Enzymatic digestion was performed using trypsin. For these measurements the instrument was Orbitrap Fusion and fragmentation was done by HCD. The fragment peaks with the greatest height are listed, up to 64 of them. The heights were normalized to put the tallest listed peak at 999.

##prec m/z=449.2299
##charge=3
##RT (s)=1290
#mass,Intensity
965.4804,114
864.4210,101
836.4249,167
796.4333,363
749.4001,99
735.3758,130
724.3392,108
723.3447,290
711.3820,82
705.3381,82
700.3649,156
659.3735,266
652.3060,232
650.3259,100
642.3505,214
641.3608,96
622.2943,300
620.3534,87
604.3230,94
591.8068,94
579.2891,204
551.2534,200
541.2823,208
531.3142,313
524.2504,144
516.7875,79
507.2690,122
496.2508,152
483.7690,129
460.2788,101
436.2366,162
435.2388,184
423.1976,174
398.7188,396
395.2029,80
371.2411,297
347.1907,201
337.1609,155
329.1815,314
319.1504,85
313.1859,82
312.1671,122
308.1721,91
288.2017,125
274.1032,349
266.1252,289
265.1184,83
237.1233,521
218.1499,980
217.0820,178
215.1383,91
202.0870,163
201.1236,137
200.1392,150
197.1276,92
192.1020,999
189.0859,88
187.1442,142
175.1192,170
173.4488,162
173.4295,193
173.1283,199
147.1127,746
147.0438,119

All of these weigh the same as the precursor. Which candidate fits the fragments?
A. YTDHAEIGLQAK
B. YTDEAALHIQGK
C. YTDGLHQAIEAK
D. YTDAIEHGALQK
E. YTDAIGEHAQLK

The answer is C. b and y ions matched: 6 for A, 5 for B, 12 for C, 5 for D and 5 for E.

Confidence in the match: near certain
Labelled peaks: 147.1127 (y1); 200.1392 (y2-H2O); 201.1236 (y2-NH3); 218.1499 (y2); 237.1233 (a2); 265.1184 (b2); 274.1032 (int. TDG); 308.1721 (int. GLH); 313.1859 (int. QAI); 329.1815 (y3-H2O); 337.1609 (int. HQA); 347.1907 (y3); 398.7188 (y7²⁺); 423.1976 (int. DGLH); 460.2788 (y4); 483.7690 (y9²⁺); 531.3142 (y5); 541.2823 (y10²⁺); 591.8068 (y11²⁺); 641.3608 (y6-H2O); 642.3505 (y6-NH3); 659.3735 (y6); 796.4333 (y7)